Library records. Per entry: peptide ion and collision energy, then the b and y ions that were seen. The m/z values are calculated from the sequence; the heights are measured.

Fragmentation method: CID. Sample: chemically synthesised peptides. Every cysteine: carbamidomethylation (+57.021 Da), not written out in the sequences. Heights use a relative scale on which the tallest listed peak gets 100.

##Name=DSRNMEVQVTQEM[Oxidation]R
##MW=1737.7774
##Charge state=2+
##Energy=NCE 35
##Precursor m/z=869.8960
m/z	I(rel)	Ion
322.154	1.4	y2
359.167	0.8	b3
451.197	0.4	y3
454.219	0.1	y7^2
473.210	0.5	b4
530.248	0.2	b9^2
568.274	0.3	y9^2
579.255	0.7	y4
604.251	0.6	b5
680.303	1.5	y5
709.322	0.3	b12^2
733.293	5.6	b6
768.867	1.6	y12^2
779.372	1.7	y6
812.383	100.0	y13^2
832.362	1.7	b7
907.430	1.5	y7
960.420	1.5	b8
1006.499	4.2	y8
1059.489	2.8	b9
1135.541	0.7	y9
1160.536	1.0	b10
1266.582	0.9	y10
1288.595	1.2	b11
1380.625	1.5	y11
1417.638	8.7	b12
1564.673	1.0	b13

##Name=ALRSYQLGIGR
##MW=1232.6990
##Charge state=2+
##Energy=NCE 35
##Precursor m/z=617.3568
m/z	I(rel)	Ion
175.119	6.9	y1
232.140	9.5	y2
258.169	9.4	y5^2
296.166	2.1	b5^2
341.230	16.2	b3
345.224	3.6	y3
402.246	30.5	y4
403.730	11.4	y7^2
416.737	13.4	b7^2
428.262	5.6	b4
445.248	37.4	b8^2
447.246	5.7	y8^2
515.330	34.0	y5
525.296	23.0	y9^2
530.301	16.6	b10^2
581.838	2.9	y10^2
591.325	15.9	b5
643.389	7.9	y6
719.383	31.0	b6
806.452	32.6	y7
832.468	18.2	b7
889.489	26.0	b8
893.484	100.0	y8
1002.573	23.7	b9
1059.595	21.9	b10
1162.669	1.7	y10

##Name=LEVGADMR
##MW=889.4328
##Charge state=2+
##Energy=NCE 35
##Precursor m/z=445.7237
m/z	I(rel)	Ion
175.119	1.8	y1
243.134	53.1	b2
275.126	0.8	y5^2
306.159	13.1	y2
324.660	4.5	y6^2
342.202	18.2	b3
389.182	2.0	y7^2
399.224	3.0	b4
421.186	4.3	y3
470.261	1.9	b5
492.223	4.1	y4
549.245	40.3	y5
585.288	10.2	b6
648.313	100.0	y6
716.328	1.0	b7
777.356	3.0	y7

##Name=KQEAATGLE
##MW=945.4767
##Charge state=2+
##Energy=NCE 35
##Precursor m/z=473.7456
m/z	I(rel)	Ion
148.060	35.2	y1
229.124	3.6	b4^2
257.161	2.5	b2
261.145	16.3	y2
315.166	4.9	b6^2
318.166	10.6	y3
386.203	100.0	b3
400.219	52.7	b8^2
419.214	11.6	y4
457.241	88.1	b4
528.278	3.0	b5
561.288	4.4	y6
629.325	4.2	b6
686.347	20.0	b7
690.330	3.9	y7
799.431	59.6	b8
818.389	8.3	y8

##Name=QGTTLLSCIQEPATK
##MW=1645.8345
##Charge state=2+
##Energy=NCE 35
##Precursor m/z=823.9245
m/z	I(rel)	Ion
248.160	2.5	y2
287.135	1.0	b3
319.198	1.5	y3
388.183	1.4	b4
416.250	47.9	y4
473.737	1.0	y8^2
501.267	4.7	b5
545.293	24.9	y5
614.351	7.4	b6
630.337	2.5	y11^2
673.352	20.8	y6
680.861	2.0	y12^2
701.383	3.2	b7
731.385	2.5	y13^2
759.895	2.4	y14^2
786.436	13.2	y7
861.413	2.1	b8
946.466	26.3	y8
974.498	5.5	b9
1033.498	100.0	y9
1102.556	10.3	b10
1146.582	58.3	y10
1231.599	31.1	b11
1259.666	8.3	y11
1328.651	0.2	b12
1360.714	7.9	y12
1399.689	2.3	b13
1461.762	2.0	y13
1500.736	8.1	b14
1518.783	1.1	y14

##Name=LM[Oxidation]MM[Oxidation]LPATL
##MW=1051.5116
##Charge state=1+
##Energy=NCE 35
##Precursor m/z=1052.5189
m/z	I(rel)	Ion
304.187	0.1	y3
392.167	5.8	b3
401.239	9.1	y4
514.324	8.2	y5
539.203	19.4	b4
652.287	100.0	b5
661.359	8.9	y6
749.339	3.2	b6
792.399	17.3	y7
820.377	39.6	b7
921.424	78.8	b8
939.435	3.9	y8

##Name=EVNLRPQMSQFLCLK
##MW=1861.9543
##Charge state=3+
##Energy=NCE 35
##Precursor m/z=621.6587
m/z	I(rel)	Ion
210.617	0.1	y3^2
229.118	2.7	b2
260.197	2.0	y2
340.694	2.3	y5^2
343.161	0.8	b3
404.723	3.1	y6^2
419.233	0.5	b7^2
420.228	13.8	y3
448.239	9.2	y7^2
456.245	1.1	b4
484.753	1.1	b8^2
513.759	4.8	y8^2
528.269	3.3	b9^2
533.312	22.9	y4
592.298	4.6	b10^2
612.346	12.5	b5
626.315	5.6	y10^2
665.832	3.8	b11^2
680.380	37.2	y5
704.365	100.0	y11^2
709.399	0.8	b6
722.374	3.1	b12^2
760.907	13.0	y12^2
802.390	2.0	b13^2
808.439	18.4	y6
817.929	60.0	y13^2
837.458	0.5	b7
858.932	3.6	b14^2
867.463	0.5	y14^2
895.471	18.0	y7
968.498	1.1	b8
1026.511	8.6	y8
1055.530	0.3	b9
1154.570	0.4	y9
1183.589	0.2	b10
1251.622	0.4	y10
1330.657	0.1	b11

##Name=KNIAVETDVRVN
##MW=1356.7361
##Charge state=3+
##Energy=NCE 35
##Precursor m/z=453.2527
m/z	I(rel)	Ion
133.061	5.7	y1
214.137	1.9	b4^2
232.129	7.4	y2
243.145	4.6	b2
244.153	4.6	y4^2
263.671	6.0	b5^2
301.666	8.3	y5^2
328.192	28.3	b6^2
352.190	66.5	y6^2
356.229	14.2	b3
378.716	23.9	b7^2
388.230	34.0	y3
416.712	33.4	y7^2
427.266	67.3	b4
436.230	100.0	b8^2
466.246	4.2	y8^2
485.764	19.5	b9^2
487.299	55.4	y4
501.764	4.6	y9^2
526.335	65.1	b5
558.306	7.2	y10^2
563.814	13.9	b10^2
602.326	35.3	y5
613.349	62.9	b11^2
615.328	7.0	y11^2
655.377	36.3	b6
703.373	24.8	y6
756.425	6.0	b7
832.416	2.0	y7
871.452	4.2	b8
970.520	0.1	b9

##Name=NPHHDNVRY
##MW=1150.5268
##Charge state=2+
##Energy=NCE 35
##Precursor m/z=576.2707
m/z	I(rel)	Ion
182.081	5.0	y1
212.103	0.2	b2
276.150	0.2	y4^2
301.128	0.1	b5^2
338.182	0.6	y2
349.162	0.5	b3
358.149	0.3	b6^2
402.193	6.7	y6^2
437.251	0.4	y3
470.723	100.0	y7^2
485.734	15.0	b8^2
486.221	2.3	b4
519.249	3.1	y8^2
551.294	1.7	y4
601.248	0.6	b5
666.321	4.1	y5
715.291	0.1	b6
803.379	5.9	y6
814.359	0.4	b7
940.438	0.8	y7
970.460	3.0	b8
1037.491	0.1	y8